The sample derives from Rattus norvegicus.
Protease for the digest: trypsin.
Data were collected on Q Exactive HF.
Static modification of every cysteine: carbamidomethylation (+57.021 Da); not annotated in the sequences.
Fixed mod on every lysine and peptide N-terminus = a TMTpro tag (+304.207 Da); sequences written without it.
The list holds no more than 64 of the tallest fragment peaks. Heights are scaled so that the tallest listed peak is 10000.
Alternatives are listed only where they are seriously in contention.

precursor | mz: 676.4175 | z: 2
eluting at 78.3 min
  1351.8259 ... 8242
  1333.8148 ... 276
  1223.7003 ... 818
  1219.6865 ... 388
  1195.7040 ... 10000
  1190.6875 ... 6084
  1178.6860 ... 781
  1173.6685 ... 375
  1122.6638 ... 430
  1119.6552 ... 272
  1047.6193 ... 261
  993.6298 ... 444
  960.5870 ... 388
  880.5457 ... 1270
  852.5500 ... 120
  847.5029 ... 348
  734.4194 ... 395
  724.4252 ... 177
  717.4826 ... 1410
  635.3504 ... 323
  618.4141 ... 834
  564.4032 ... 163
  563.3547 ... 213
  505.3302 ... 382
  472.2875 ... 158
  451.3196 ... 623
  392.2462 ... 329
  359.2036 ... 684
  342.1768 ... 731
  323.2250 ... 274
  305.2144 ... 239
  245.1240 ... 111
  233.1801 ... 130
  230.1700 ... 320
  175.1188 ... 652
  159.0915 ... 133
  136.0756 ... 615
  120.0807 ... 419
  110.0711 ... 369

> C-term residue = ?
R = arginine.

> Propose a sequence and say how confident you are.
1) SLLVYIPSR	99%

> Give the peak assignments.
{"imm Y": 136.08, "y1": 175.12, "y2-17": 245.12, "intact tag": 305.21, "y3-17": 342.18, "y3": 359.20, "b1": 392.25, "y4": 472.29, "b2": 505.33, "b3": 618.41, "y5": 635.35, "b4": 717.48, "y6": 734.42, "y7": 847.50, "a5": 852.55, "b5": 880.55, "y8": 960.59, "b6": 993.63, "p": 1351.83}

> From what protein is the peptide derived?
1,4-alpha-glucan branching enzyme (Gbe1, A0A0G2JTB2), residues 707 to 715.